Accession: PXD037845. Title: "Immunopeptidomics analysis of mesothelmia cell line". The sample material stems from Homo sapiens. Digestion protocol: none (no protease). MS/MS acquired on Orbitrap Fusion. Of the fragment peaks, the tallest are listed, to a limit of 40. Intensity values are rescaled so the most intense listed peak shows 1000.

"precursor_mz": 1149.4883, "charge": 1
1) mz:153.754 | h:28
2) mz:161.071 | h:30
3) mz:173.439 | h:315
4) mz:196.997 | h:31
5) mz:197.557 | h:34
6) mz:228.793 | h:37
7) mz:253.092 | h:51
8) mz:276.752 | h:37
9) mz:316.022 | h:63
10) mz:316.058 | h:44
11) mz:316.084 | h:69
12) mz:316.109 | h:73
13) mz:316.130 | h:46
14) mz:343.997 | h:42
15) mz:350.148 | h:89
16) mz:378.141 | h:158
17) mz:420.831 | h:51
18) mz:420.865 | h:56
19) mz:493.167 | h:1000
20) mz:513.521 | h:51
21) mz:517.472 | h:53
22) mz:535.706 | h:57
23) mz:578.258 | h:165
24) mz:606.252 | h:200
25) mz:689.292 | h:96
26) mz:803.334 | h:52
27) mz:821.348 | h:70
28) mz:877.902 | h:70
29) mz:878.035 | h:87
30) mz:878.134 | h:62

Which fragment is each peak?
{"internal HD": 253.09, "a3": 350.15, "b3": 378.14, "b4": 493.17, "a5": 578.26, "b5": 606.25, "b6-H2O": 689.29, "b7-H2O": 803.33, "b7": 821.35}

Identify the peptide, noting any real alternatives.
[Gln->pyro-Glu]-QEHDITNFY (secure, 98%)